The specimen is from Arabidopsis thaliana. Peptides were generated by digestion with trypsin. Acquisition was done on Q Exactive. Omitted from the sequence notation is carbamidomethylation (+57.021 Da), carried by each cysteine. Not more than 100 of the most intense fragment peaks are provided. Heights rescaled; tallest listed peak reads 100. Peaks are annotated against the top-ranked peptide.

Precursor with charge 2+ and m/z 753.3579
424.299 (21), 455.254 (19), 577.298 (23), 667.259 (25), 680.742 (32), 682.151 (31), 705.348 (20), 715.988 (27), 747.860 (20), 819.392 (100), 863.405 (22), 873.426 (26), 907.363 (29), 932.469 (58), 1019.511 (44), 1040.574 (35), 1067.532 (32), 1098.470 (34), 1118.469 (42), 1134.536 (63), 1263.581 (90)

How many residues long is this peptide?
13 residues.

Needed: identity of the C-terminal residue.
Arginine (R)

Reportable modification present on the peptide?
No, none.

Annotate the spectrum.
577.30 y5
705.35 y6
819.39 y7
932.47 y8
1019.51 y9
1134.54 y10
1263.58 y11

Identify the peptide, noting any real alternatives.
EIEDSLNQSDISR
Probability: 99%

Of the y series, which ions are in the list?
y5, y6, y7, y8, y9, y10 and y11.

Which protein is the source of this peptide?
ABC transporter C family member 1 (ABCC1, Q9C8G9), residues 1566 to 1578 (shared; other genes: 1).